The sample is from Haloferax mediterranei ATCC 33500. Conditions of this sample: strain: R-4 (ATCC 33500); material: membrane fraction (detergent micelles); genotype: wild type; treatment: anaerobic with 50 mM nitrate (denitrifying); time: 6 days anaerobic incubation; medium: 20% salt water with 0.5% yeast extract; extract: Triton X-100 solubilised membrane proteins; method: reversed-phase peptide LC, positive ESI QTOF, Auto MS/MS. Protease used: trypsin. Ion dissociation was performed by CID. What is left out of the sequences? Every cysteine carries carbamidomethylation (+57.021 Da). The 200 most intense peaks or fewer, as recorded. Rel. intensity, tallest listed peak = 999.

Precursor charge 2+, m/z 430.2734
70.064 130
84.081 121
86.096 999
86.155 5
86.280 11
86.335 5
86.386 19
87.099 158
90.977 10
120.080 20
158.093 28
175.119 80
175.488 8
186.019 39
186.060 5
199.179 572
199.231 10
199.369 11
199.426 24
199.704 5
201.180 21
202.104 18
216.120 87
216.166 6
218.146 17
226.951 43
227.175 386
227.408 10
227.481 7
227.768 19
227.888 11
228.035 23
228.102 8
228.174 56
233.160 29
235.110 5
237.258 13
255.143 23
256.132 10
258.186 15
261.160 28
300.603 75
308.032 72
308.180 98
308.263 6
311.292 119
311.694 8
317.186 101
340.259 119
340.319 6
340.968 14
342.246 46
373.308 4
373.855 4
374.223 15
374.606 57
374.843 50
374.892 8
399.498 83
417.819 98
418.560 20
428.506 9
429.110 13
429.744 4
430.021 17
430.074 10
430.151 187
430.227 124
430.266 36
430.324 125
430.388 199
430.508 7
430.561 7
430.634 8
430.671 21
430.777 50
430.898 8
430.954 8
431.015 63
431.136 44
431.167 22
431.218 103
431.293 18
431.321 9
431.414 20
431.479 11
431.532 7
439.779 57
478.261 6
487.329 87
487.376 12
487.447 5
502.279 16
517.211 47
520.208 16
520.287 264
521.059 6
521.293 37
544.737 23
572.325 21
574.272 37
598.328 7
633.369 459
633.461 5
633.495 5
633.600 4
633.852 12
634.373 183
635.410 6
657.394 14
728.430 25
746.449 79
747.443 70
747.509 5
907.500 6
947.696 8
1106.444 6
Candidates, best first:
1) LLLFTPR (confidence 0.99)
Calculated monoisotopic mass: 858.5327 Da
Precursor error: -0.6 ppm
Explained intensity: 52%
Source protein: Aminomethyl transferase family protein (gcvT_2, I3R1J1)
Precursor neutral mass: 858.532 Da
Order not fixed by the main ion series: T5-P6
Identified fragments:
imm(P): 70.064
imm(L/I): 86.096
imm(F): 120.080
y1-NH3: 158.093
y1: 175.119
a2: 199.179
b2: 227.175
y2-NH3: 255.143
int. LF: 261.160
y5-H2O²⁺: 308.180
y5²⁺: 317.186
b3: 340.259
b4: 487.329
y4-H2O: 502.279
y4: 520.287
y4 isotope: 521.293
y5: 633.369
y6: 746.449